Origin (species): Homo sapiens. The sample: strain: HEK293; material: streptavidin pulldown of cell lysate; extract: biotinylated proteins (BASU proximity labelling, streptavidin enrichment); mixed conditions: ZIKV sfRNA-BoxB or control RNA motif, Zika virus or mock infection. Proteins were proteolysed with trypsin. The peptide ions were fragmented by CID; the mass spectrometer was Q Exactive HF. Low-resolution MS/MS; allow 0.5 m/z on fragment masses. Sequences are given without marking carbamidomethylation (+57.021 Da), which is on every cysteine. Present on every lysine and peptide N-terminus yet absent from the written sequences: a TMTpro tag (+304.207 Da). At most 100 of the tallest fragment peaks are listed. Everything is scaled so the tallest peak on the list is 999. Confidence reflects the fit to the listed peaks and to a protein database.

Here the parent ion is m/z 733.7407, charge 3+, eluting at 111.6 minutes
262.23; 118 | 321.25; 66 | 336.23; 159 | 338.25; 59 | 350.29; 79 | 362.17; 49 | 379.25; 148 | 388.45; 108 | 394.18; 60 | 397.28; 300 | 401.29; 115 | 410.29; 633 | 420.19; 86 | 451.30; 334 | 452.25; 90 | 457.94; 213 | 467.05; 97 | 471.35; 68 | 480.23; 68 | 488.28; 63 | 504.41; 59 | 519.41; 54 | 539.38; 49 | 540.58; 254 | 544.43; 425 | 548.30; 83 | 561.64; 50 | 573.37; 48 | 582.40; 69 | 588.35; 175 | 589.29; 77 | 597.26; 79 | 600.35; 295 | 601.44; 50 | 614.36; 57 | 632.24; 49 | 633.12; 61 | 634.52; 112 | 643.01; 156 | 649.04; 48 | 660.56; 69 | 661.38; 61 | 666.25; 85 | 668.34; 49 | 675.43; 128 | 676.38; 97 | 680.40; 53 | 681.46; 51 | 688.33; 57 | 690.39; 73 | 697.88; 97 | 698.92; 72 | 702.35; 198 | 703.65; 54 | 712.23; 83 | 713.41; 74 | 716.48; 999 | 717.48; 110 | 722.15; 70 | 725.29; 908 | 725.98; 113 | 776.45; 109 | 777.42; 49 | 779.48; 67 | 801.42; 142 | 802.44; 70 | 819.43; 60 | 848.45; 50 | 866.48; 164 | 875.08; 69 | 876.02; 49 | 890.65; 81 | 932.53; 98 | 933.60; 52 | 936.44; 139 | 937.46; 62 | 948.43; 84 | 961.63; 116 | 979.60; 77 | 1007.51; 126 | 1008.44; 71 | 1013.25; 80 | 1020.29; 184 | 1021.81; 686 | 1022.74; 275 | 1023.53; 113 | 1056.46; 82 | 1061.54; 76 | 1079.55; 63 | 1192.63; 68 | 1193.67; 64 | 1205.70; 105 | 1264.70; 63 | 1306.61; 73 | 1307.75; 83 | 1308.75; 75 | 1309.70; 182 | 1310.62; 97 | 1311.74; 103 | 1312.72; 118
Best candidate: DQLASIFLACTSHK (prob. 99%)
Modified residues: only the fixed ones; Molecular formula: C85[13C]14H161N21[15N]4O28S; Monoisotopic mass: 2198.2015 Da; Bond coverage: 11 of 13; Protein: Probable ATP-dependent RNA helicase DDX52 (DDX52, Q9Y2R4); Measured neutral mass: 2198.200 Da; Stretches of unproven order: L3-S5
Fragment ions:
338.25  y3(2+)
410.29  b5(2+)
420.19  b1
451.30  y1
452.25  y1 isotope
540.58  b7(2+)
548.30  b2
588.35  y2
589.29  y2 isotope
634.52  y8(2+)
675.43  y3
712.23  b10(2+)
776.45  y4
777.42  y4 isotope
801.42  b5-H2O
819.43  b5
875.08  b13(2+)
890.65  y13(2+)
932.53  b6
933.60  b6 isotope
936.44  y5
937.46  y5 isotope
1007.51  y6
1008.44  y6 isotope
1061.54  b7-H2O
1079.55  b7
1192.63  b8
1193.67  b8 isotope